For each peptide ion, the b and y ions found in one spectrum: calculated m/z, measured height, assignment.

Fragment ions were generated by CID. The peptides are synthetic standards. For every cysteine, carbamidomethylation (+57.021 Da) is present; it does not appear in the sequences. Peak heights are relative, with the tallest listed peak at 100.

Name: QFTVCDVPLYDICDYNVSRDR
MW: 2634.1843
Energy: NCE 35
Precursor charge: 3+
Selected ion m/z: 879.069
- (276.134,2) b2
- (377.182,1) b3
- (455.230,9) y7++
- (476.250,3) b4
- (512.744,2) y8++
- (592.759,1) y9++
- (636.281,1) b5
- (649.301,11) y10++
- (706.815,2) y11++
- (746.390,1) y6
- (788.346,4) y12++
- (844.888,1) y13++
- (850.376,4) b7
- (893.415,72) y14++
- (909.454,3) y7
- (942.949,28) y15++
- (1000.463,37) y16++
- (1080.478,100) y17++
- (1130.012,22) y18++
- (1180.536,42) y19++
- (1223.577,4) b10
- (1231.044,1) b20++
END

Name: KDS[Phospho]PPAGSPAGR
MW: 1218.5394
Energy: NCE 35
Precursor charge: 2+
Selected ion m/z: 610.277
- (244.129,6) b2
- (356.690,4) y8++
- (400.230,7) y4
- (405.217,41) y9++
- (411.128,15) b3
- (487.262,7) y5
- (488.716,2) y10++
- (544.284,7) y6
- (546.229,3) y11++
- (615.321,2) y7
- (676.270,1) b6
- (712.374,6) y8
- (809.426,100) y9
- (820.324,1) b8
- (976.425,6) y10
- (1091.452,3) y11
END

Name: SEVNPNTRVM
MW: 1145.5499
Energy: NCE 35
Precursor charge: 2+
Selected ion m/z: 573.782
- (217.082,27) b2
- (249.127,4) y2
- (316.150,17) b3
- (359.189,12) y6++
- (405.228,8) y3
- (416.211,8) y7++
- (430.193,25) b4
- (449.723,10) b8++
- (465.745,32) y8++
- (499.257,51) b9++
- (506.276,3) y4
- (527.246,4) b5
- (530.266,2) y9++
- (620.318,4) y5
- (641.289,1) b6
- (717.371,100) y6
- (742.337,2) b7
- (831.414,47) y7
- (898.438,7) b8
- (930.483,14) y8
- (997.506,8) b9
END

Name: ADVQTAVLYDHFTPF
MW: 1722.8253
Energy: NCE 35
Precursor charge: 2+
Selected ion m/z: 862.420
- (263.139,25) y2
- (586.283,2) b6
- (648.314,1) y5
- (685.352,5) b7
- (731.354,8) b13++
- (763.341,5) y6
- (779.880,3) b14++
- (798.436,8) b8
- (926.404,13) y7
- (961.499,3) b9
- (1039.488,13) y8
- (1138.557,8) y9
- (1209.594,3) y10
- (1310.642,3) y11
- (1360.653,3) b12
- (1461.701,100) b13
END

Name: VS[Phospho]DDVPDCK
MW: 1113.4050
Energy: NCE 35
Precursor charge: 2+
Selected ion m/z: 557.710
- (267.074,2) b2
- (307.143,27) y2
- (382.101,1) b3
- (422.170,3) y3
- (497.128,10) b4
- (519.223,100) y4
- (596.196,22) b5
- (618.292,11) y5
- (733.319,3) y6
- (808.276,7) b7
- (848.345,4) y7
- (1015.344,2) y8
END

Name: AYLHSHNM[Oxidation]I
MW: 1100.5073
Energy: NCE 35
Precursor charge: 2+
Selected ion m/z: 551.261
- (235.108,12) b2
- (279.137,4) y2
- (348.192,4) b3
- (377.669,6) y6++
- (393.180,8) y3
- (412.196,12) b7++
- (434.211,23) y7++
- (485.714,100) b8++
- (515.742,6) y8++
- (530.239,5) y4
- (572.283,3) b5
- (617.271,18) y5
- (709.342,11) b6
- (754.330,21) y6
- (823.385,8) b7
- (867.414,10) y7
END

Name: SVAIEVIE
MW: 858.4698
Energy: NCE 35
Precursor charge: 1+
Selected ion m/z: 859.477
- (258.145,2) b3
- (371.229,4) b4
- (489.255,9) y4
- (500.271,22) b5
- (599.340,100) b6
- (602.340,7) y5
- (673.377,7) y6
- (712.424,70) b7
END

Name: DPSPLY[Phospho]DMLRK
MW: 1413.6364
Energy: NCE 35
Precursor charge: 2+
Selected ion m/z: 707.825
- (300.119,1) b3
- (509.743,2) y7++
- (547.338,3) y4
- (558.270,34) y8++
- (601.786,27) y9++
- (634.773,1) b10++
- (650.312,100) y10++
- (662.365,2) y5
- (753.286,1) b6
- (905.395,2) y6
- (1018.479,1) y7
- (1115.532,6) y8
END

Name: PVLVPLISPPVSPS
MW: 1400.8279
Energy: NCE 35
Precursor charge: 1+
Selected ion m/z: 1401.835
- (409.281,2) b4
- (486.256,1) y5
- (583.309,71) y6
- (619.418,5) b6
- (670.341,15) y7
- (732.502,24) b7
- (783.425,2) y8
- (819.534,36) b8
- (916.587,7) b9
- (993.562,50) y10
- (1013.639,1) b10
- (1092.630,5) y11
- (1112.708,33) b11
- (1199.740,100) b12
- (1205.714,2) y12
- (1296.793,4) b13
END

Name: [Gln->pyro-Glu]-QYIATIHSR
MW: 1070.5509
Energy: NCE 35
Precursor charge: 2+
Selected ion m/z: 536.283
- (175.119,9) y1
- (256.651,3) y4++
- (262.151,21) y2
- (275.103,3) b2
- (307.174,6) y5++
- (342.693,24) y6++
- (388.187,47) b3
- (399.210,100) y3
- (405.711,19) b7++
- (459.224,17) b4
- (480.767,2) y8++
- (512.294,62) y4
- (560.271,16) b5
- (613.342,71) y5
- (673.356,1) b6
- (684.379,49) y6
- (797.463,6) y7
- (810.414,14) b7
- (897.446,17) b8
END

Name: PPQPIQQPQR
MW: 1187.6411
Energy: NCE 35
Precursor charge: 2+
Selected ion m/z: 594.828
- (175.119,2) y1
- (195.113,2) b2
- (323.171,12) b3
- (400.230,22) y3
- (433.746,8) y7++
- (497.775,3) y8++
- (528.289,11) y4
- (533.308,4) b5
- (546.301,33) y9++
- (656.347,9) y5
- (661.367,4) b6
- (769.432,5) y6
- (789.425,8) b7
- (866.484,100) y7
- (994.543,10) y8
- (1014.537,4) b9
- (1091.596,5) y9
END

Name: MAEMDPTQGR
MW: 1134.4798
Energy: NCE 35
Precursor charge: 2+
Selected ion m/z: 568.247
- (175.119,7) y1
- (203.085,13) b2
- (232.140,10) y2
- (279.653,5) y5++
- (332.127,39) b3
- (337.167,2) y6++
- (360.199,5) y3
- (402.687,1) y7++
- (461.247,4) y4
- (463.168,18) b4
- (467.208,13) y8++
- (502.727,10) y9++
- (558.299,100) y5
- (578.195,23) b5
- (673.326,64) y6
- (675.248,2) b6
- (776.295,2) b7
- (804.367,47) y7
- (904.354,8) b8
- (933.409,35) y8
- (961.375,2) b9
- (1004.447,8) y9
END